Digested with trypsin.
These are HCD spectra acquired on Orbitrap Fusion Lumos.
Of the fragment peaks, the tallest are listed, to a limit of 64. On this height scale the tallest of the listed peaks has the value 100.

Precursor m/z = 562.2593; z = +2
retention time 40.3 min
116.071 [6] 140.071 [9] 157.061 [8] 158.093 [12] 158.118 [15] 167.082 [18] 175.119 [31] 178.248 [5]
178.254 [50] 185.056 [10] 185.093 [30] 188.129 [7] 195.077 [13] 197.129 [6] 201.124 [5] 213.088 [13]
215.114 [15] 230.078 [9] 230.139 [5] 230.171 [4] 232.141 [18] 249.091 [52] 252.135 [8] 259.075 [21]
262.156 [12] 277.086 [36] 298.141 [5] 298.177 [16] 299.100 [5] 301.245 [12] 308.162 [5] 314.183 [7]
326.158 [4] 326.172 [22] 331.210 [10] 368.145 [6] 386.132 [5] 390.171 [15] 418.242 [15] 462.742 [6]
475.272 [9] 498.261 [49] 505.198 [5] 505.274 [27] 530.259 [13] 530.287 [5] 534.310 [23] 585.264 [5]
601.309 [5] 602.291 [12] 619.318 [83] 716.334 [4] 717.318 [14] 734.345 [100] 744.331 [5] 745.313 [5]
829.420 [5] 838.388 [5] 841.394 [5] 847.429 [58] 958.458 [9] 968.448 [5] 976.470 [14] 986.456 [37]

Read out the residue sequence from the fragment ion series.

Precursor (2+) at m/z 562.2593: neutral mass 1122.504 Da.

Take water plus a proton (19.018) as the start and read the y series from the C-terminus:
y1 175.119: +156.101 = R
y2 232.141: +57.022 = G
y3 331.210: +99.069 = V
y4 418.242: +87.032 = S
y5 505.274: +87.032 = S
y6 619.318: +114.044 = N
y7 734.345: +115.027 = D
y8 847.429: +113.084 = L/I
y9 976.470: +129.041 = E
Remaining mass between the last y ion and MH+: 147.04 = M(+15.99)

b fragments, read from the N-terminus, starting with one proton (1.007):
b2 277.086: +276.079 = a gap (could be E + M(+15.99), in either order)
b3 390.171: +113.085 = L/I
b4 505.198: +115.027 = D

For the matched peptide, M(+15.99)EIDNSSVGR, the calculated mass is 1122.498 Da. The steps do not tell L from I, so the letters chosen there are not shown by the ladders.

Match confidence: 0.99
Peak labels: y1 175.119, y2 232.141, y3 331.210, y4 418.242, y5 505.274, y6 619.318, y7 734.345, y8 847.429, y9 976.470, b2 277.086, b3 390.171, b4 505.198, y1-NH3 158.093, y2-NH3 215.114, y3-NH3 314.183, y6-H2O 601.309, y6-NH3 602.291, y7-H2O 716.334, y7-NH3 717.318, y8-H2O 829.420, y9-H2O 958.458, b2-CH4SO 213.088, b2-H2O 259.075, b3-CH4SO 326.172, a2 249.091, parent-CH4SO 2+ 530.259, internal DN 230.078